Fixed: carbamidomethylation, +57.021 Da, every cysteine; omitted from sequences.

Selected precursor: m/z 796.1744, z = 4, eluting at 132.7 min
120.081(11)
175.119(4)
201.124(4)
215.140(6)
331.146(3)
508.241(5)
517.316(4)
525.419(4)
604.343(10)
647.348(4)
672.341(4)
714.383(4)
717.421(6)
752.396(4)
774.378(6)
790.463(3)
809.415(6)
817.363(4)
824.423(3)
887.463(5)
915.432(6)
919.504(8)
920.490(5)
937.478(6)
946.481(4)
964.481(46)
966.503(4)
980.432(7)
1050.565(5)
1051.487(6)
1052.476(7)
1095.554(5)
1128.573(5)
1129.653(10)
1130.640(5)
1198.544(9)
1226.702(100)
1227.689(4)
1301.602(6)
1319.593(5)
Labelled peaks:
immonium F 120.081
y1+ 175.119
b8+ 774.378
y7+ 790.463
b9+ 887.463
y8+ 919.504
y10+ 1129.653
y11+ 1226.702
Peptide matches:
1. FGNDIAGVIVEPVAGNM(ox)GVVPPIEGFLQGLR (low, 60%)

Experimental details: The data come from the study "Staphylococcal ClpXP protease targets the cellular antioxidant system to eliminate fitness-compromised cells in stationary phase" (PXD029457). The sample is from Staphylococcus aureus. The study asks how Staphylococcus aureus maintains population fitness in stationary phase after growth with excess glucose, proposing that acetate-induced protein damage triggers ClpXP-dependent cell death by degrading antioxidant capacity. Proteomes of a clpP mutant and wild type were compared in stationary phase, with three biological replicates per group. The peptides come from proteins digested with trypsin. The data come from Orbitrap Fusion Lumos.